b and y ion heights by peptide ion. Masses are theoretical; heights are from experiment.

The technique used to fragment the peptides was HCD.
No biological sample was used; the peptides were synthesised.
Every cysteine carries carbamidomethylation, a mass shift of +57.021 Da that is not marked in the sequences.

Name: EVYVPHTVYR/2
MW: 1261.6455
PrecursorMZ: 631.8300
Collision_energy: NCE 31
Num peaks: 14
175.12 3 y1
229.12 30 b2
338.18 9 y2
386.71 27 y6^2+
392.18 24 b3
436.24 3 y7^2+
437.25 2 y3
491.25 1 b4
517.77 2 y8^2+
538.30 8 y4
675.36 6 y5
772.41 100 y6
871.48 9 y7
1034.54 13 y8

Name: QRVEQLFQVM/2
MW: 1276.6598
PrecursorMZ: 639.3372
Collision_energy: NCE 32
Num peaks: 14
150.06 34 y1
249.13 25 y2
321.17 17 b5^2+
377.19 4 y3
377.71 13 b6^2+
451.25 10 b7^2+
513.28 13 b4
515.28 5 b8^2+
564.81 5 b9^2+
641.34 54 b5
754.42 100 b6
901.49 69 b7
1029.55 68 b8
1128.62 5 b9

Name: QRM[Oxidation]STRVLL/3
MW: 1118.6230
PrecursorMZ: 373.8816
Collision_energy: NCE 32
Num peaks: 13
132.10 51 y1
245.19 7 y2
285.17 6 b2
388.70 100 b6^2+
432.20 2 b3
438.23 26 b7^2+
494.77 10 b8^2+
496.29 3 y8^2+
500.36 10 y4
519.23 2 b4
601.40 10 y5
620.28 4 b5
688.44 11 y6